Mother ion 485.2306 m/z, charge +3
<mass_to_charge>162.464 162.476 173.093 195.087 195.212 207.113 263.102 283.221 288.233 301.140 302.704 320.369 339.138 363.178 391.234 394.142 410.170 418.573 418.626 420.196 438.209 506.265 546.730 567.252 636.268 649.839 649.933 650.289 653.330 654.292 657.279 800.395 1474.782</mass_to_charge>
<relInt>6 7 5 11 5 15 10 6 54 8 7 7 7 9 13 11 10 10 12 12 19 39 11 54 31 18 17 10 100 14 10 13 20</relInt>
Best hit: HGVSGESFFDMLK (99%)
PTMs: none | Calculated monoisotopic mass: 1452.6708 Da | Precursor error: -0.5 ppm | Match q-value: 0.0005 | Stretches of unproven order: H1-G2, V3-G5, M11-K13
Ion assignments: b2+ at 195.087, FD internal at 263.102, b4-H2O+ at 363.178, y3+ at 391.234, FDM internal at 394.142, FFD internal at 410.170, b5-H2O+ at 420.196, b5+ at 438.209, y4+ at 506.265, b6+ at 567.252, b7-H2O+ at 636.268, y12-NH3++ at 650.289, y5+ at 653.330, b7+ at 654.292, y6+ at 800.395

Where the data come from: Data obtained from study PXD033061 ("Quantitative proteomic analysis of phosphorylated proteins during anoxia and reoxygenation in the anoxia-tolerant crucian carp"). Sample origin: Carassius carassius. Sample conditions: material: brain; extract: phosphopeptides (TiO2 enrichment). The proteins had been digested by trypsin. Acquired on Q Exactive.